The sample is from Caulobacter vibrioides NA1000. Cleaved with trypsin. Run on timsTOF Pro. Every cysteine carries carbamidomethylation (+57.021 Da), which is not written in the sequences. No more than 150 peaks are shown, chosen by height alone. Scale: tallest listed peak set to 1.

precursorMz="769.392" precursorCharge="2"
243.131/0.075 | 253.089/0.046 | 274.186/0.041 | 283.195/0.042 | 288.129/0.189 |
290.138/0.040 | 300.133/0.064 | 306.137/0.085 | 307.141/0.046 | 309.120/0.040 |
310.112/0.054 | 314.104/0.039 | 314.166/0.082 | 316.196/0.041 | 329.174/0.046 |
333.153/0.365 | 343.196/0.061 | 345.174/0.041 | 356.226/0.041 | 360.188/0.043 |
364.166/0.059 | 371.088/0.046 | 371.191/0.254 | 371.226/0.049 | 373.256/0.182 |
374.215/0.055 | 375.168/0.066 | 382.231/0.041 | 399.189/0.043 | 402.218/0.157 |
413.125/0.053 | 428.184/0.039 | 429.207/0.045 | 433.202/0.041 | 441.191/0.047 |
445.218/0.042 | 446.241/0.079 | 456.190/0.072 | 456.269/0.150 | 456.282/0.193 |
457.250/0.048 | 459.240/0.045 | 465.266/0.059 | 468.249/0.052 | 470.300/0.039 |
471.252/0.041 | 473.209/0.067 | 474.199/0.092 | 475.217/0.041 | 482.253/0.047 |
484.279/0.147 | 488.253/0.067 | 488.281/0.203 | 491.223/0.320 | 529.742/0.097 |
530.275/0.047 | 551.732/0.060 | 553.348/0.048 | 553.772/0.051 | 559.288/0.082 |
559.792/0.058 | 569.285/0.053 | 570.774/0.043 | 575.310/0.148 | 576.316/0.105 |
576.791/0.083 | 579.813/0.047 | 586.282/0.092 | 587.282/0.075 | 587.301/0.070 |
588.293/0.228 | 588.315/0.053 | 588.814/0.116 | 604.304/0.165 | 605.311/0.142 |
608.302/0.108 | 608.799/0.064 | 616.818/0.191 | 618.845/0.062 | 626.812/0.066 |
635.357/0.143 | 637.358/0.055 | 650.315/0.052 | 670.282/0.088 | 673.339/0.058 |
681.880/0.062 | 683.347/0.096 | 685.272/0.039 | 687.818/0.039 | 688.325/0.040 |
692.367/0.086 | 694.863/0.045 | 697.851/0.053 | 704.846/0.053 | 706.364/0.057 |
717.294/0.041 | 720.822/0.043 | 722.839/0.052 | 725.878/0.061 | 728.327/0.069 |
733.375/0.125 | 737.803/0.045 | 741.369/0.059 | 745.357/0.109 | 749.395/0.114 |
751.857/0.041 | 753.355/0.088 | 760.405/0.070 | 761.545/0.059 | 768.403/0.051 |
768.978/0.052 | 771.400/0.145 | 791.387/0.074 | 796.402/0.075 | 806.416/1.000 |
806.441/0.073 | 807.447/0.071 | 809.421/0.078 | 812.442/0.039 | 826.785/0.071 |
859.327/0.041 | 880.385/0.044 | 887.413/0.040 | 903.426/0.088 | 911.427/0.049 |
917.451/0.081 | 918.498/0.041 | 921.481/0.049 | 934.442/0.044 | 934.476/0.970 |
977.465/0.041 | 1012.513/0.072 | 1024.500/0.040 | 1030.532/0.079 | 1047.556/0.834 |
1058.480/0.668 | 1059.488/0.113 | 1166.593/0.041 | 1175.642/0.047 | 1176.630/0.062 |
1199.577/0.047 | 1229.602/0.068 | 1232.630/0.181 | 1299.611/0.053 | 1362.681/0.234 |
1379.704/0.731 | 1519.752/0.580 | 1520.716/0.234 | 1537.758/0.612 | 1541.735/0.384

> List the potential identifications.
SAFGQLQGNFDVVR
Est. probability: 99%
Runners-up: none found

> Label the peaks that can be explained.
ion	m/z
y2	274.186
b3-H2O	288.129
int. FGQ	333.153
y3-NH3	356.226
y3	373.256
int. FGQL	446.241
y4-NH3	471.252
b5-H2O	473.209
b5-NH3	474.199
y4	488.281
b5	491.223
a6	576.316
y10++	588.315
b6	604.304
y11-NH3++	608.302
y11-NH3++ iso1	608.799
y11++	616.818
y5	635.357
y13++	725.878
y6	749.395
y7	806.416
b9	903.426
y8-NH3	917.451
y8	934.476
y9-NH3	1030.532
y9	1047.556
y11	1232.630
y12-NH3	1362.681
y12	1379.704